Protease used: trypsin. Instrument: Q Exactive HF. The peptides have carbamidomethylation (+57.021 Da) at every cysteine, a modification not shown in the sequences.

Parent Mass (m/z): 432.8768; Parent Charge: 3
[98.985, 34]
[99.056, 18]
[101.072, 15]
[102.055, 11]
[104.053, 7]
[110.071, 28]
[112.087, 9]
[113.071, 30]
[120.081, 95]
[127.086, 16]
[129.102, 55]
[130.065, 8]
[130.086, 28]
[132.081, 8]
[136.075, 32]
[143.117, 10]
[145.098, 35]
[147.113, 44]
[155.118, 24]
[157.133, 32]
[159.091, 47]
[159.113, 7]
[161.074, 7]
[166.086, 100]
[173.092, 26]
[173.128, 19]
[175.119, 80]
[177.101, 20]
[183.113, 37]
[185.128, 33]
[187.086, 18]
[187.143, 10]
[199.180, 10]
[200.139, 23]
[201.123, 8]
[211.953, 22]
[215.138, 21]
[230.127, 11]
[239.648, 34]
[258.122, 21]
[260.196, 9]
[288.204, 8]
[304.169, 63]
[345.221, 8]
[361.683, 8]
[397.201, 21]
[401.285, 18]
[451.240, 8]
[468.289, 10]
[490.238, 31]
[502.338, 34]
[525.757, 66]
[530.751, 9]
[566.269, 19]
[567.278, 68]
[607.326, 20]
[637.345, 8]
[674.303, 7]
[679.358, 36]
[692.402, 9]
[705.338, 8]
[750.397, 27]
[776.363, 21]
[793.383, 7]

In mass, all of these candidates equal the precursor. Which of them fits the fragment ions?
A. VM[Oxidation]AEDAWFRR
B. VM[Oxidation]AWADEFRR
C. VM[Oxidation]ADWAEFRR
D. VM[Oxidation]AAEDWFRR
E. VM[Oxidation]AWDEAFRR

Selected: B, VM[Oxidation]AWADEFRR.

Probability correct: 0.99
Labelled peaks: imm. E = 102.06, imm. M = 104.05, imm. R-NH3 = 112.09, imm. F = 120.08, imm. W = 159.09, y1 = 175.12, b2-CH4SO = 183.11, y3 2+ = 239.65, y4 2+ = 304.17, y5 2+ = 361.68, y6 2+ = 397.20, y7 2+ = 490.24, y8 2+ = 525.76, y4 = 607.33, y5-NH3 = 705.34, y6-NH3 = 776.36